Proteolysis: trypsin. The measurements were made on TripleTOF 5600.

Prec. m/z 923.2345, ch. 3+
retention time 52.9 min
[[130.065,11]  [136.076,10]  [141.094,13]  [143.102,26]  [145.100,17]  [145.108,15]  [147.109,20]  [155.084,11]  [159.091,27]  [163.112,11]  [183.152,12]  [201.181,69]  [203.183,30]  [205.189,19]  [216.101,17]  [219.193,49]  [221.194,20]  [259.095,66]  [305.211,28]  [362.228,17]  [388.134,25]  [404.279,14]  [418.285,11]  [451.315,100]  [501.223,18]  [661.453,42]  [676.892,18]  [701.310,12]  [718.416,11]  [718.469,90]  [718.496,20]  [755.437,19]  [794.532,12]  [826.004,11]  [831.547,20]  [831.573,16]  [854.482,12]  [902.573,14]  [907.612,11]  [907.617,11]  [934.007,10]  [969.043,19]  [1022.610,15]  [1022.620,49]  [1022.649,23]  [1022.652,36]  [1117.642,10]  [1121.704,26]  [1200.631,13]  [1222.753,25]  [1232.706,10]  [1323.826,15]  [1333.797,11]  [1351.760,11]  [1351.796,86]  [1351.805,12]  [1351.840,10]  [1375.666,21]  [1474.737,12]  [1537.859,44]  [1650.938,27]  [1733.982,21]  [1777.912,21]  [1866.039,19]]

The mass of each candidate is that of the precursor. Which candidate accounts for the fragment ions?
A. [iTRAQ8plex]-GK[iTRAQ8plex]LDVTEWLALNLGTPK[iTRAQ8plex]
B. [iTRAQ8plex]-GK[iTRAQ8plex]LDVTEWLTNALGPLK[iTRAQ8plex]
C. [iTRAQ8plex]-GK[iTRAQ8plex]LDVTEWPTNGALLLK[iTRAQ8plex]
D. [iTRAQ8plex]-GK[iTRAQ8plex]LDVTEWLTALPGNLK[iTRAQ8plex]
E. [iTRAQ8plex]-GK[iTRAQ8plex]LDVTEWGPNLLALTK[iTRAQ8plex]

Candidate B, [iTRAQ8plex]-GK[iTRAQ8plex]LDVTEWLTNALGPLK[iTRAQ8plex]. Compare the matched b and y ions: 10 for A, 15 for B, 9 for C, 10 for D and 9 for E.

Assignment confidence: high, 99%
Assigned peaks:
imm(W): 159.091
whole tag: 305.211
b1+: 362.228
y1+: 451.315
y3+: 661.453
y4+: 718.469
b2+: 794.532
y5+: 831.573
b3+: 907.617
b12++: 969.043
b4+: 1022.649
b5+: 1121.704
b6+: 1222.753
b7-H2O+: 1333.797
b7+: 1351.805
b8+: 1537.859
b9+: 1650.938
b10-H2O+: 1733.982
b11+: 1866.039